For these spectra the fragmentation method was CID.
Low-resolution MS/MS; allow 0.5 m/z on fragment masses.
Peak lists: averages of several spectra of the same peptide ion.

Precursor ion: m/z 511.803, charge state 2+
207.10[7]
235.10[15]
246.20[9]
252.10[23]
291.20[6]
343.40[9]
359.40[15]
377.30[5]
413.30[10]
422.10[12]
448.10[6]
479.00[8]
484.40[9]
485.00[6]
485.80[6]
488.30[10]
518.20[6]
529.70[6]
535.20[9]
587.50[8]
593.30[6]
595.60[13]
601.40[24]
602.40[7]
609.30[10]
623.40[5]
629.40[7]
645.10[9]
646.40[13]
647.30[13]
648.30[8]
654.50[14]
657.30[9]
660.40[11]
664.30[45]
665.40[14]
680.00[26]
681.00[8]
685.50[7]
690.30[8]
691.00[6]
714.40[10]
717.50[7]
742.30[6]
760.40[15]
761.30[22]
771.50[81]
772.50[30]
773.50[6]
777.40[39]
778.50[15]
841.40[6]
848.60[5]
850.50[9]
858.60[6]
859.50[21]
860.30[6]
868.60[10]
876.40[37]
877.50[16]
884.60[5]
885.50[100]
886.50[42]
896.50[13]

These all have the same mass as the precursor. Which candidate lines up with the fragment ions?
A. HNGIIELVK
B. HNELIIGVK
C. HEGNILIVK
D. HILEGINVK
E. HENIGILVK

Option A.

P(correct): 0.99
Interpreted peaks:
- b2-NH3, 235.10
- y2, 246.20
- b2, 252.10
- b3-H2O, 291.20
- b4, 422.10
- y4, 488.30
- b5-NH3, 518.20
- b5, 535.20
- y5, 601.40
- y5 isotope, 602.40
- b6-H2O, 646.40
- b6-NH3, 647.30
- b6, 664.30
- b6 isotope, 665.40
- y6, 714.40
- b7-NH3, 760.40
- y7, 771.50
- y7 isotope, 772.50
- b7, 777.40
- b7 isotope, 778.50
- b8-H2O, 858.60
- b8-NH3, 859.50
- b8, 876.40
- b8 isotope, 877.50
- y8, 885.50
- y8 isotope, 886.50